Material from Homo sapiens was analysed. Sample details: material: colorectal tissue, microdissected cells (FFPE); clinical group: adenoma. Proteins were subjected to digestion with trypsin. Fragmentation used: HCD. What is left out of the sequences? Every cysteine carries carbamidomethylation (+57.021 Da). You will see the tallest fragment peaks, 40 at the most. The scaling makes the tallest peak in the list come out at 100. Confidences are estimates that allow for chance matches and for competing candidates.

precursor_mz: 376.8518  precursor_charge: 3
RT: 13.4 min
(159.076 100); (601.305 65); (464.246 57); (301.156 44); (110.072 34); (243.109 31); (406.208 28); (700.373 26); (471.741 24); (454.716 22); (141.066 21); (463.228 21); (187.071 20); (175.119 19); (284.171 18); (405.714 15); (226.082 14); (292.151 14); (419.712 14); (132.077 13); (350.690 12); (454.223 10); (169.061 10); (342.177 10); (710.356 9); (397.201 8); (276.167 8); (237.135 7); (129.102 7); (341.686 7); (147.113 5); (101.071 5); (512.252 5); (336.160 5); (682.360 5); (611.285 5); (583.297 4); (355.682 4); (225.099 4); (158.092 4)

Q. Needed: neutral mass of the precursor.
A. Taking the proton mass 1.00728 off the m/z and then multiplying by 3 gives 1127.534 Da.

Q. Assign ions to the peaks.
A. 159.076 is a2, 601.305 is y5, 464.246 is y4, 301.156 is y5(2+), 110.072 is immonium H, 243.109 is internal NQ, 406.208 is y7-NH3(2+), 700.373 is y6, 471.741 is y8(2+), 463.228 is y8-NH3(2+), 187.071 is b2, 175.119 is y1, 405.714 is y7-H2O(2+), 292.151 is y5-H2O(2+), 350.690 is y6(2+), 169.061 is b2-H2O, 342.177 is y6-NH3(2+), 276.167 is y2, 237.135 is internal VH, 341.686 is y6-H2O(2+), 101.071 is immonium Q, 682.360 is y6-H2O, 583.297 is y5-H2O, 225.099 is internal HS, 158.092 is y1-NH3

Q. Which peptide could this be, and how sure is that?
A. DANQVHSTTR [99%]

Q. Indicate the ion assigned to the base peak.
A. m/z 159.076 represents a2, namely the first 2 residues (DA), charge 1+, minus CO.

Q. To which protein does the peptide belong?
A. Interferon regulatory factor 2-binding protein 2 (IRF2BP2, Q7Z5L9), residues 443 to 452.